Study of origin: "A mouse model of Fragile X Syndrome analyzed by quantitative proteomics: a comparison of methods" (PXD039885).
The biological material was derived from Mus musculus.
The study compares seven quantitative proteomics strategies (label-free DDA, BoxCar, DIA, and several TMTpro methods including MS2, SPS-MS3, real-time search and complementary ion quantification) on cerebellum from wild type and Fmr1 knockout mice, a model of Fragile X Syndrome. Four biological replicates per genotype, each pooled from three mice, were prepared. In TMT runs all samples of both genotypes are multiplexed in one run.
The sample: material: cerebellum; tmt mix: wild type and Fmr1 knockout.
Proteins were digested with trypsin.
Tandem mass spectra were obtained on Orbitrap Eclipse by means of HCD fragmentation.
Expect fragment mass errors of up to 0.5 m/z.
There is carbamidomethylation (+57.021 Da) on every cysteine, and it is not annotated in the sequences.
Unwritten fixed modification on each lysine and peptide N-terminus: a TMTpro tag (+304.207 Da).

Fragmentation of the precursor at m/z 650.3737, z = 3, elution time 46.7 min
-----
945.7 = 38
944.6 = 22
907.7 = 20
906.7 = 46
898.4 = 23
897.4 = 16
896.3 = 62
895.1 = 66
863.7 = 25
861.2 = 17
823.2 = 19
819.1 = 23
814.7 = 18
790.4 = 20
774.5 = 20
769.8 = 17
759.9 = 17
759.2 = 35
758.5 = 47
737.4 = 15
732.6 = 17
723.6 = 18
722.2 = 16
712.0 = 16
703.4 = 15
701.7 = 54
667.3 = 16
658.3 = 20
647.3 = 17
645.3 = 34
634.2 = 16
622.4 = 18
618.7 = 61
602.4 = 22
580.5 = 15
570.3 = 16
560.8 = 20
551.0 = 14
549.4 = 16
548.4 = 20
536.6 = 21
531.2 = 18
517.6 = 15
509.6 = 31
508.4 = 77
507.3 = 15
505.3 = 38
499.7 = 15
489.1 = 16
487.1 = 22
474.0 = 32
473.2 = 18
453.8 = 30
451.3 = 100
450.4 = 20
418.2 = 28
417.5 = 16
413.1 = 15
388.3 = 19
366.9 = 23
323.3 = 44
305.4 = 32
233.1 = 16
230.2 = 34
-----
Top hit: LSPVGWVSSSHGK
Match confidence: 99%
Mods: only the fixed ones; Molecular formula: C76[13C]14H143N19[15N]4O24; Monoisotopic mass: 1948.1027 Da; Precursor mass error: -1.8 ppm; Share of listed intensity explained: 34%; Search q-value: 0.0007; Taxon: Mus musculus; Precursor neutral mass: 1948.099 Da; Residues the ladder does not order: V4-G5
Peak annotations: y3^2 at 323.3 | y4^2 at 366.9 | b1 at 418.2 | y1 at 451.3 | y6^2 at 453.8 | b2 at 505.3 | y2 at 508.4 | y2 isotope at 509.6 | b3 at 602.4 | y3 at 645.3 | y4 at 732.6 | b5 at 758.5 | y6 at 906.7 | y6 isotope at 907.7 | b6 at 944.6